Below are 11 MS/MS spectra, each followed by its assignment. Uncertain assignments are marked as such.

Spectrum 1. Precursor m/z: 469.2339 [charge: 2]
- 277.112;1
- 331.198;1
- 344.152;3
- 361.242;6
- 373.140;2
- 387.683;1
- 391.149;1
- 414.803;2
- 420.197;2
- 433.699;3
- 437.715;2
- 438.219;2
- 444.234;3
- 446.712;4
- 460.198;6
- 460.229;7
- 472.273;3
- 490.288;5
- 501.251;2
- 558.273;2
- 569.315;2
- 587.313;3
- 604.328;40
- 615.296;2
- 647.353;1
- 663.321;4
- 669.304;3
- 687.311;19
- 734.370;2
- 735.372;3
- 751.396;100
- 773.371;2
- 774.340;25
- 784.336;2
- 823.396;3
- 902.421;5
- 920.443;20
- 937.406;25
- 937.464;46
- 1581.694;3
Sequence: GEFNEK(+86.04)K [0.70]; GEFNEKK(+86.04) [0.20]
Too few site-determining ions to place the modification firmly.
Species: Mus musculus
Fragment assignments (best match):
- 277.112;1 (?)
- 331.198;1 (?)
- 344.152;3 (?)
- 361.242;6 (y2)
- 373.140;2 (?)
- 387.683;1 (?)
- 391.149;1 (?)
- 414.803;2 (?)
- 420.197;2 (?)
- 433.699;3 (?)
- 437.715;2 (?)
- 438.219;2 (?)
- 444.234;3 (?)
- 446.712;4 (?)
- 460.198;6 (?)
- 460.229;7 (precursor-H2O++)
- 472.273;3 (y3-H2O)
- 490.288;5 (y3)
- 501.251;2 (?)
- 558.273;2 (?)
- 569.315;2 (?)
- 587.313;3 (y4-NH3)
- 604.328;40 (y4)
- 615.296;2 (?)
- 647.353;1 (?)
- 663.321;4 (?)
- 669.304;3 (?)
- 687.311;19 (?)
- 734.370;2 (y5-NH3)
- 735.372;3 (?)
- 751.396;100 (y5)
- 773.371;2 (?)
- 774.340;25 (b6-NH3)
- 784.336;2 (?)
- 823.396;3 (?)
- 902.421;5 (?)
- 920.443;20 (?)
- 937.406;25 (?)
- 937.464;46 (precursor)
- 1581.694;3 (?)

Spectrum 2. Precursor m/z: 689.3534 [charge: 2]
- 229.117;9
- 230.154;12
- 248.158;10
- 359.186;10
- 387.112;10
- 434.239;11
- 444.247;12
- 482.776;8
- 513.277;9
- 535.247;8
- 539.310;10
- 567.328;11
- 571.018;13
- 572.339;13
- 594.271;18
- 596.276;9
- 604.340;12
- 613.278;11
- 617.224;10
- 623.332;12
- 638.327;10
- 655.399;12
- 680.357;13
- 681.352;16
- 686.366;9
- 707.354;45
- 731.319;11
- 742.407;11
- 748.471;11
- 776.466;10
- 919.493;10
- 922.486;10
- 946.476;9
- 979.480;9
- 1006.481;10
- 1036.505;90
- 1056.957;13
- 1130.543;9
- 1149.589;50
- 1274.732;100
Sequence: DLIDK(+86.04)IC(+57.02)WTK [0.90]
Modifications: hydroxyisobutyrylation on K5 and carbamidomethylation on C7; Species: Mus musculus
Fragment assignments:
- 229.117;9 (b2)
- 230.154;12 (y2-H2O)
- 248.158;10 (y2)
- 359.186;10 (?)
- 387.112;10 (?)
- 434.239;11 (y3)
- 444.247;12 (?)
- 482.776;8 (?)
- 513.277;9 (?)
- 535.247;8 (?)
- 539.310;10 (?)
- 567.328;11 (?)
- 571.018;13 (?)
- 572.339;13 (?)
- 594.271;18 (y4)
- 596.276;9 (?)
- 604.340;12 (?)
- 613.278;11 (?)
- 617.224;10 (?)
- 623.332;12 (y9-NH3++)
- 638.327;10 (?)
- 655.399;12 (?)
- 680.357;13 (precursor-H2O++)
- 681.352;16 (?)
- 686.366;9 (?)
- 707.354;45 (y5)
- 731.319;11 (?)
- 742.407;11 (?)
- 748.471;11 (?)
- 776.466;10 (?)
- 919.493;10 (?)
- 922.486;10 (?)
- 946.476;9 (?)
- 979.480;9 (?)
- 1006.481;10 (?)
- 1036.505;90 (y7)
- 1056.957;13 (?)
- 1130.543;9 (b8)
- 1149.589;50 (y8)
- 1274.732;100 (?)

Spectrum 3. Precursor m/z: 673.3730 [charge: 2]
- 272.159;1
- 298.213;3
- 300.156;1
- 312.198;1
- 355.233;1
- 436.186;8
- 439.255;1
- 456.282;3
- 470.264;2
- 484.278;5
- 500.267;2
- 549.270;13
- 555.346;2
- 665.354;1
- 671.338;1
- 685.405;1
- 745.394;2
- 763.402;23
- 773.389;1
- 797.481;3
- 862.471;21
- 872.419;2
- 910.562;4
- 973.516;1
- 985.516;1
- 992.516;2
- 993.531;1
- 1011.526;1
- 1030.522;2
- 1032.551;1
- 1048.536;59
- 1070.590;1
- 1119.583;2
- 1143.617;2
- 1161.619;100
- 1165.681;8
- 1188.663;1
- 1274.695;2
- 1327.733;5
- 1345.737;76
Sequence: AILGEVK(+86.04)LC(+57.02)EK [0.90]
Modifications: hydroxyisobutyrylation on K7 and carbamidomethylation on C9; Species: Mus musculus
Fragment assignments:
- 272.159;1 (?)
- 298.213;3 (b3)
- 300.156;1 (internal-LGE)
- 312.198;1 (?)
- 355.233;1 (b4)
- 436.186;8 (y3)
- 439.255;1 (?)
- 456.282;3 (a5)
- 470.264;2 (?)
- 484.278;5 (b5)
- 500.267;2 (?)
- 549.270;13 (y4)
- 555.346;2 (?)
- 665.354;1 (?)
- 671.338;1 (?)
- 685.405;1 (?)
- 745.394;2 (y5-H2O)
- 763.402;23 (y5)
- 773.389;1 (?)
- 797.481;3 (b7)
- 862.471;21 (y6)
- 872.419;2 (?)
- 910.562;4 (b8)
- 973.516;1 (?)
- 985.516;1 (?)
- 992.516;2 (?)
- 993.531;1 (?)
- 1011.526;1 (?)
- 1030.522;2 (y8-H2O)
- 1032.551;1 (?)
- 1048.536;59 (y8)
- 1070.590;1 (b9)
- 1119.583;2 (?)
- 1143.617;2 (y9-H2O)
- 1161.619;100 (y9)
- 1165.681;8 (?)
- 1188.663;1 (?)
- 1274.695;2 (y10)
- 1327.733;5 (?)
- 1345.737;76 (precursor)

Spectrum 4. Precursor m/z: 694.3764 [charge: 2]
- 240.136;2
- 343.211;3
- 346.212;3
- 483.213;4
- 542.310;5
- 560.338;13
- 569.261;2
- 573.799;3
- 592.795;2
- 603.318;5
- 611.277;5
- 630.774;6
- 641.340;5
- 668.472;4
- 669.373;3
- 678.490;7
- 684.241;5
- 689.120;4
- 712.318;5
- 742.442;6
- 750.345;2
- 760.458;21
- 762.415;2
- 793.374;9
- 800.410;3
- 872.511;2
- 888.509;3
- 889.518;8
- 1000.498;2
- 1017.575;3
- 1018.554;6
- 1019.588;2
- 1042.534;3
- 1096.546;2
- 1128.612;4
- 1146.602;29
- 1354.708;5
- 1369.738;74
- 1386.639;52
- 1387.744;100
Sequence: QIEEQTVK(+86.04)AQK [0.85]
Modifications: hydroxyisobutyrylation on K8; Species: Mus musculus
Fragment assignments:
- 240.136;2 (?)
- 343.211;3 (?)
- 346.212;3 (y3)
- 483.213;4 (b4-NH3)
- 542.310;5 (?)
- 560.338;13 (y4)
- 569.261;2 (?)
- 573.799;3 (y9++)
- 592.795;2 (?)
- 603.318;5 (?)
- 611.277;5 (b5-NH3)
- 630.774;6 (?)
- 641.340;5 (?)
- 668.472;4 (?)
- 669.373;3 (?)
- 678.490;7 (?)
- 684.241;5 (?)
- 689.120;4 (?)
- 712.318;5 (b6-NH3)
- 742.442;6 (y6-H2O)
- 750.345;2 (?)
- 760.458;21 (y6)
- 762.415;2 (?)
- 793.374;9 (?)
- 800.410;3 (?)
- 872.511;2 (?)
- 888.509;3 (y7)
- 889.518;8 (?)
- 1000.498;2 (?)
- 1017.575;3 (y8)
- 1018.554;6 (?)
- 1019.588;2 (?)
- 1042.534;3 (b8)
- 1096.546;2 (b9-NH3)
- 1128.612;4 (y9-H2O)
- 1146.602;29 (y9)
- 1354.708;5 (?)
- 1369.738;74 (?)
- 1386.639;52 (?)
- 1387.744;100 (precursor)

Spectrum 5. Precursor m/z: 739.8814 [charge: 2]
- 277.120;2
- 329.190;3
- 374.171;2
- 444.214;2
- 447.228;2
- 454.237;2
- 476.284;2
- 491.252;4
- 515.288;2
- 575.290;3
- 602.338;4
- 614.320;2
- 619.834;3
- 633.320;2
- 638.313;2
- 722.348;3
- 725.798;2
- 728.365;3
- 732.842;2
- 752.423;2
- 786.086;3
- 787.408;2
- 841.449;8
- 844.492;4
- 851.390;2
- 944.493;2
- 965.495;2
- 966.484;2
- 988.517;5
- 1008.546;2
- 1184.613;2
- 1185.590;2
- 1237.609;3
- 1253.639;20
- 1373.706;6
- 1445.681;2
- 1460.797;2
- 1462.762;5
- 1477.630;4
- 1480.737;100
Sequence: FEK(+86.04)FLNAVDPGR [0.40]
Fragment assignments:
- 277.120;2 (b2)
- 329.190;3 (y3)
- 374.171;2 (?)
- 444.214;2 (y4)
- 447.228;2 (?)
- 454.237;2 (?)
- 476.284;2 (?)
- 491.252;4 (b3)
- 515.288;2 (?)
- 575.290;3 (?)
- 602.338;4 (?)
- 614.320;2 (y6)
- 619.834;3 (?)
- 633.320;2 (?)
- 638.313;2 (b4)
- 722.348;3 (?)
- 725.798;2 (?)
- 728.365;3 (y7)
- 732.842;2 (?)
- 752.423;2 (?)
- 786.086;3 (?)
- 787.408;2 (?)
- 841.449;8 (y8)
- 844.492;4 (?)
- 851.390;2 (?)
- 944.493;2 (?)
- 965.495;2 (?)
- 966.484;2 (?)
- 988.517;5 (y9)
- 1008.546;2 (?)
- 1184.613;2 (?)
- 1185.590;2 (?)
- 1237.609;3 (?)
- 1253.639;20 (?)
- 1373.706;6 (?)
- 1445.681;2 (?)
- 1460.797;2 (?)
- 1462.762;5 (?)
- 1477.630;4 (?)
- 1480.737;100 (?)

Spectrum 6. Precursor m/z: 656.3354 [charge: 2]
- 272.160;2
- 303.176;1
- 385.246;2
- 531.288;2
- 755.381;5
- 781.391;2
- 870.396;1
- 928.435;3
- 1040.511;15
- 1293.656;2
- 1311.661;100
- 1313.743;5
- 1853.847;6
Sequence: AK(+72.02)LGDSHDLQR [0.85]
Modifications: lactylation on K2; Species: Mus musculus
Fragment assignments:
- 272.160;2 (b2)
- 303.176;1 (y2)
- 385.246;2 (b3)
- 531.288;2 (y4)
- 755.381;5 (y6)
- 781.391;2 (b7)
- 870.396;1 (y7)
- 928.435;3 (?)
- 1040.511;15 (y9)
- 1293.656;2 (?)
- 1311.661;100 (precursor)
- 1313.743;5 (?)
- 1853.847;6 (?)

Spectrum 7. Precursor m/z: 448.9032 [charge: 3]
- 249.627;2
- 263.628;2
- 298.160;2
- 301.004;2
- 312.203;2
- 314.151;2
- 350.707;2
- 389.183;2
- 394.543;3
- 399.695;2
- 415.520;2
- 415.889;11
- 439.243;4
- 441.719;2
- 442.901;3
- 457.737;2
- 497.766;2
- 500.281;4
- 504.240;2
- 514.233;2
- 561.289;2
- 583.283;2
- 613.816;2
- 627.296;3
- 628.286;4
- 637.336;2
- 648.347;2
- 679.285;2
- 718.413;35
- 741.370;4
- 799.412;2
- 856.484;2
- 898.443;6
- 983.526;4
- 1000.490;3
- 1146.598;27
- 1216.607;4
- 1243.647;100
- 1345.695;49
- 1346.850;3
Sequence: unknown

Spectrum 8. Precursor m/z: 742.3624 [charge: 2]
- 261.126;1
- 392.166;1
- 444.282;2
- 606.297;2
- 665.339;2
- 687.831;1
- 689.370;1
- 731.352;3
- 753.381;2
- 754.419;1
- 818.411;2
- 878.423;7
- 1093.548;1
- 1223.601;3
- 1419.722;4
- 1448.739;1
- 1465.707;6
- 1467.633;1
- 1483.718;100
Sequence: M(+15.99)LMK(+86.04)FGDDPVTK [0.40]
Fragment assignments:
- 261.126;1 (b2)
- 392.166;1 (b3)
- 444.282;2 (y4)
- 606.297;2 (b4)
- 665.339;2 (?)
- 687.831;1 (?)
- 689.370;1 (b5-CH4SO)
- 731.352;3 (y7)
- 753.381;2 (?)
- 754.419;1 (?)
- 818.411;2 (?)
- 878.423;7 (y8)
- 1093.548;1 (?)
- 1223.601;3 (y10)
- 1419.722;4 (?)
- 1448.739;1 (?)
- 1465.707;6 (?)
- 1467.633;1 (?)
- 1483.718;100 (precursor)

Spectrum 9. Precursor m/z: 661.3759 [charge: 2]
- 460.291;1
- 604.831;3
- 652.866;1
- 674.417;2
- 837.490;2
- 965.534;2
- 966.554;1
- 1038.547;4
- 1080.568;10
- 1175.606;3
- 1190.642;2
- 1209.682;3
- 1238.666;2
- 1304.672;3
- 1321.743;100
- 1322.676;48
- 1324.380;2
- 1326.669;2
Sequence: IKDQYK(+86.04)VSVR [0.40]
Fragment assignments:
- 460.291;1 (y4)
- 604.831;3 (y9++)
- 652.866;1 (precursor-NH3++)
- 674.417;2 (y5)
- 837.490;2 (y6)
- 965.534;2 (y7)
- 966.554;1 (?)
- 1038.547;4 (?)
- 1080.568;10 (y8)
- 1175.606;3 (?)
- 1190.642;2 (y9-H2O)
- 1209.682;3 (?)
- 1238.666;2 (?)
- 1304.672;3 (?)
- 1321.743;100 (precursor)
- 1322.676;48 (?)
- 1324.380;2 (?)
- 1326.669;2 (?)

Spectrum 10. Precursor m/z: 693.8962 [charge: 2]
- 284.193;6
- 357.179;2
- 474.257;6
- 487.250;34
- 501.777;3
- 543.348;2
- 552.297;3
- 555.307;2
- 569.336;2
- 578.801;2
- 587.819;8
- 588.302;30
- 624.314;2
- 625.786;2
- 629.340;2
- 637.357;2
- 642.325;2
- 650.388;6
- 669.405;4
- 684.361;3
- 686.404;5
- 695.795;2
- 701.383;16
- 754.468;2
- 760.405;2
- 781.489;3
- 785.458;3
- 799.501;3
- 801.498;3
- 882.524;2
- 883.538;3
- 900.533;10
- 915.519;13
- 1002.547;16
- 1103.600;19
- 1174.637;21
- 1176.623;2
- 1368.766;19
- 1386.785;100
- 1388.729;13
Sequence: LVATSK(+86.04)ITPQDK [0.90]
Modifications: hydroxyisobutyrylation on K6; Species: Mus musculus
Fragment assignments:
- 284.193;6 (b3)
- 357.179;2 (?)
- 474.257;6 (internal-ATSK(+86.04))
- 487.250;34 (y4)
- 501.777;3 (y8++)
- 543.348;2 (?)
- 552.297;3 (y9++)
- 555.307;2 (?)
- 569.336;2 (?)
- 578.801;2 (?)
- 587.819;8 (y10++)
- 588.302;30 (y5)
- 624.314;2 (?)
- 625.786;2 (?)
- 629.340;2 (?)
- 637.357;2 (y11++)
- 642.325;2 (?)
- 650.388;6 (?)
- 669.405;4 (?)
- 684.361;3 (y6-NH3)
- 686.404;5 (b6)
- 695.795;2 (?)
- 701.383;16 (y6)
- 754.468;2 (?)
- 760.405;2 (?)
- 781.489;3 (b7-H2O)
- 785.458;3 (?)
- 799.501;3 (b7)
- 801.498;3 (?)
- 882.524;2 (b8-H2O)
- 883.538;3 (?)
- 900.533;10 (b8)
- 915.519;13 (y7)
- 1002.547;16 (y8)
- 1103.600;19 (y9)
- 1174.637;21 (y10)
- 1176.623;2 (?)
- 1368.766;19 (?)
- 1386.785;100 (precursor)
- 1388.729;13 (?)

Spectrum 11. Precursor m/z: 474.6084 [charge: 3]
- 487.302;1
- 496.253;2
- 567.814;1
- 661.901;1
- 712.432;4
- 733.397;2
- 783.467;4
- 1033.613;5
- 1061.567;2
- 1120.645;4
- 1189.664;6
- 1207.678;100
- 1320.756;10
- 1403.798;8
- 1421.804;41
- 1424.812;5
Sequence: TISSHLATK(+86.04)HLK [0.90]
Modifications: hydroxyisobutyrylation on K9; Species: Mus musculus
Fragment assignments:
- 487.302;1 (?)
- 496.253;2 (?)
- 567.814;1 (?)
- 661.901;1 (?)
- 712.432;4 (y5)
- 733.397;2 (?)
- 783.467;4 (y6)
- 1033.613;5 (y8)
- 1061.567;2 (?)
- 1120.645;4 (y9)
- 1189.664;6 (y10-H2O)
- 1207.678;100 (y10)
- 1320.756;10 (y11)
- 1403.798;8 (?)
- 1421.804;41 (precursor)
- 1424.812;5 (?)

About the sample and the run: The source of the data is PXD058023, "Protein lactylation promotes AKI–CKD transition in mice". Taxonomy: Mus musculus. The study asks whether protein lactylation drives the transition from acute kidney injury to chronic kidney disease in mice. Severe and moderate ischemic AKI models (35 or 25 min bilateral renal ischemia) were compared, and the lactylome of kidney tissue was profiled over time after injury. Kidney tissue ground in liquid nitrogen and lysed in 8 M urea with deacetylase inhibitors (NAM, TSA). Proteins reduced with DTT, alkylated with iodoacetamide and digested with trypsin. Lactyl-lysine peptides enriched, analysed by LC-MS/MS on a timsTOF Pro. The proteins had been digested by trypsin. Instrument | timsTOF Pro. Fragment m/z values are singly charged equivalents where a charge could be assigned, and as recorded otherwise.